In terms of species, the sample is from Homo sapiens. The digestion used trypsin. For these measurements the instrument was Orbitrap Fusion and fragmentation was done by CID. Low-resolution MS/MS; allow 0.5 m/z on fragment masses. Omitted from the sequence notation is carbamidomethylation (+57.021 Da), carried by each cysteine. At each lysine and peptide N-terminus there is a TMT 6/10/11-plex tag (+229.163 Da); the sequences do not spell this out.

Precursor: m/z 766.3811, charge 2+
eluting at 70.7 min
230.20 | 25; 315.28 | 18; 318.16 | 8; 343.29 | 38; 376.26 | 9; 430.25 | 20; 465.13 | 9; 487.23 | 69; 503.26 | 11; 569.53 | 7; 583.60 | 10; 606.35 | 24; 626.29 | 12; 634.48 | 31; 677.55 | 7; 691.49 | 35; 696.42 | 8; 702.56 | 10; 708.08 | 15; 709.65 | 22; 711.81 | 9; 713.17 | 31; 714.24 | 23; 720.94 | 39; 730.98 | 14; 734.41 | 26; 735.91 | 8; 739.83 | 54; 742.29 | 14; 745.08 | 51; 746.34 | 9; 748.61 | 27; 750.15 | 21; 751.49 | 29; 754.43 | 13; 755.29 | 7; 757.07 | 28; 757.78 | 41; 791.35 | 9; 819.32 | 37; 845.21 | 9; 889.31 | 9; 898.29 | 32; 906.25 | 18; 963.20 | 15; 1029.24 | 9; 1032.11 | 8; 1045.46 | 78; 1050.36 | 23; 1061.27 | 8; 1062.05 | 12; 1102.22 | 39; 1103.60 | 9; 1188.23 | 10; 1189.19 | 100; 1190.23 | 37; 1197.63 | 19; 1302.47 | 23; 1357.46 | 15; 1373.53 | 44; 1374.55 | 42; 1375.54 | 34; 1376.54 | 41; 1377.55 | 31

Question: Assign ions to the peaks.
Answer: 626.29 y5 | 713.17 y6 | 898.29 y8 | 1045.46 y9 | 1102.22 y10 | 1189.19 y11 | 343.29 b1 | 430.25 b2 | 487.23 b3 | 634.48 b4 | 691.49 b5 | 819.32 b6 | 906.25 b7 | 963.20 b8 | 1050.36 b9 | 1197.63 b10 | 1357.46 b11 | 465.13 y3-NH3 | 696.42 y6-NH3 | 889.31 b7-NH3 | 315.28 a1 | 606.35 a4 | 791.35 a6 | 1190.23 y11 13C

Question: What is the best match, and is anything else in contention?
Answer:
1. LSGFGQSGSFCR, probability 0.99

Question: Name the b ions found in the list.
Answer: b1, b2, b3, b4, b5, b6, b7, b8, b9, b10 and b11.

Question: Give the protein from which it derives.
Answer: Alpha-methylacyl-CoA racemase (AMACR, Q9UHK6), residues 107 to 118.

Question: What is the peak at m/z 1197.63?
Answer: What appears at m/z 1197.63 is b10, namely the first 10 residues (LSGFGQSGSF), charge 1+.